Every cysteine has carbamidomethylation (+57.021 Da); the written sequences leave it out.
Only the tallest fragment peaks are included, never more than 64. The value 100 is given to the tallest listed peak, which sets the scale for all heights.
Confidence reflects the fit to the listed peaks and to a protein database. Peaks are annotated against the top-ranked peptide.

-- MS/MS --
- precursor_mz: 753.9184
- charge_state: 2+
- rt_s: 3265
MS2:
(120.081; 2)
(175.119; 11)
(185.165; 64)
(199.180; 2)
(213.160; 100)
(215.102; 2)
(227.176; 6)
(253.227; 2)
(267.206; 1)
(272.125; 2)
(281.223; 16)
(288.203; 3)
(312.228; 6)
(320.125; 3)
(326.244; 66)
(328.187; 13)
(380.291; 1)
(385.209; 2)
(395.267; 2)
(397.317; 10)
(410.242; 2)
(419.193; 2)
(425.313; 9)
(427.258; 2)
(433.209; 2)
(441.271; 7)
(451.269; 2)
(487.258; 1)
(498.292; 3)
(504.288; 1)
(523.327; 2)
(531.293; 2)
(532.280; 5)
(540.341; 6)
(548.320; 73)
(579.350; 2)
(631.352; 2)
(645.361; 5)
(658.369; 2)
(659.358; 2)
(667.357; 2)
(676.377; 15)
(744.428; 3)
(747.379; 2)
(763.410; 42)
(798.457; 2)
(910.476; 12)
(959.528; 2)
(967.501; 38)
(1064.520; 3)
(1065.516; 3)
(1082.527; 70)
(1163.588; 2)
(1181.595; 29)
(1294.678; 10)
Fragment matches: b2 at 213.160, y4 at 548.320, y9 at 1082.527, b3 at 326.244, a2 at 185.165, y6 at 763.410, y8 at 967.501, y10 at 1181.595, y5 at 676.377, int(LVD) at 328.187, y7 at 910.476, y1 at 175.119, a4 at 397.317, y11 at 1294.678, b4 at 425.313, int(LLVD) at 441.271, b5 at 540.341, int(LL) at 227.176, y2 at 288.203, b7 at 744.428, int(DGF) at 320.125, y9-H2O isotope at 1065.516, y9-H2O at 1064.520, int(LL-CO) at 199.180, y5-NH3 at 659.358, y3 at 451.269, y10-H2O at 1163.588, int(LVDG) at 385.209, int(VDGF) at 419.193, b9 at 959.528, immonium F at 120.081, b6-H2O at 579.350, y4-NH3 at 531.293, int(VDG) at 272.125, int(VD) at 215.102
Candidates:
  VLLVDGFSQPYLR (confidence 0.99)
Elemental formula: C71H111N17O19
Calculated mass: 1505.8242 Da
Protein match: Protocadherin beta-7 (PCDHB7, Q9Y5E2)
Protein positions: 660-672
Neutral mass: 1505.822 Da
Stretches of unproven order: V1-L2

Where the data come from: The sample analysed here came from Homo sapiens. For these spectra the fragmentation method was HCD.